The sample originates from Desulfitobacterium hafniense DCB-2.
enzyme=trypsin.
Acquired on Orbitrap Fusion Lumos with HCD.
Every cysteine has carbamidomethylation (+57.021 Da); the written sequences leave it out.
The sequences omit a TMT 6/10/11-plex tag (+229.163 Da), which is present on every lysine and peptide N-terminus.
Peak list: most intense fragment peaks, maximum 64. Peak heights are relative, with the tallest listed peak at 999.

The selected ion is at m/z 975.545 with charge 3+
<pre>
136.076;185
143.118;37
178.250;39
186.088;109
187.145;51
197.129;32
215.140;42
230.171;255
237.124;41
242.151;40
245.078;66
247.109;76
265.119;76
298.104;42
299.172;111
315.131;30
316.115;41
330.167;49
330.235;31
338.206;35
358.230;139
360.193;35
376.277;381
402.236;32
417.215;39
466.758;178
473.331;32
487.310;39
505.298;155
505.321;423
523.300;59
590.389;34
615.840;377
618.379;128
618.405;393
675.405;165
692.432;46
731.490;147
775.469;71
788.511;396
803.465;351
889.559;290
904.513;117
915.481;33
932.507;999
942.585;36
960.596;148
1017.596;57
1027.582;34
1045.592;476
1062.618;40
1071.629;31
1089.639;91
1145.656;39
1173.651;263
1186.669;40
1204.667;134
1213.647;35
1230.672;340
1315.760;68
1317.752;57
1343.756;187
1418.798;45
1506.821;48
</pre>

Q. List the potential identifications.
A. QFLGQEIQGLYTLDEATGIIEK
Confidence in the match: confident
Lower-ranked matches: nothing close

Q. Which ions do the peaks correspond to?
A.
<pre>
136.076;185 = immonium Y
143.118;37 = none
178.250;39 = none
186.088;109 = int(GQ)
187.145;51 = int(TL-CO)
197.129;32 = int(TL-H2O)
215.140;42 = int(TL)
230.171;255 = tag ion
237.124;41 = int(YT-CO)
242.151;40 = int(IQ)
245.078;66 = int(DE)
247.109;76 = int(YT-H2O)
265.119;76 = int(YT)
298.104;42 = int(DEA-H2O)
299.172;111 = int(LGQ)
315.131;30 = int(GQE)
316.115;41 = int(DEA)
330.167;49 = int(TLD)
330.235;31 = a1
338.206;35 = none
358.230;139 = b1
360.193;35 = none
376.277;381 = y1
402.236;32 = none
417.215;39 = none
466.758;178 = none
473.331;32 = none
487.310;39 = y2-H2O
505.298;155 = b2
505.321;423 = y2
523.300;59 = none
590.389;34 = a3
615.840;377 = none
618.379;128 = b3
618.405;393 = y3
675.405;165 = b4
692.432;46 = none
731.490;147 = y4
775.469;71 = a5
788.511;396 = y5
803.465;351 = b5
889.559;290 = y6
904.513;117 = a6
915.481;33 = b6-NH3
932.507;999 = b6
942.585;36 = y7-H2O
960.596;148 = y7
1017.596;57 = a7
1027.582;34 = b7-H2O
1045.592;476 = b7
1062.618;40 = none
1071.629;31 = y8-H2O
1089.639;91 = y8
1145.656;39 = a8
1173.651;263 = b8
1186.669;40 = none
1204.667;134 = y9
1213.647;35 = b9-NH3
1230.672;340 = b9
1315.760;68 = a10
1317.752;57 = y10
1343.756;187 = b10
1418.798;45 = y11
1506.821;48 = b11
</pre>

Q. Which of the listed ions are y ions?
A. y1, y2, y3, y4, y5, y6, y7, y8, y9, y10 and y11.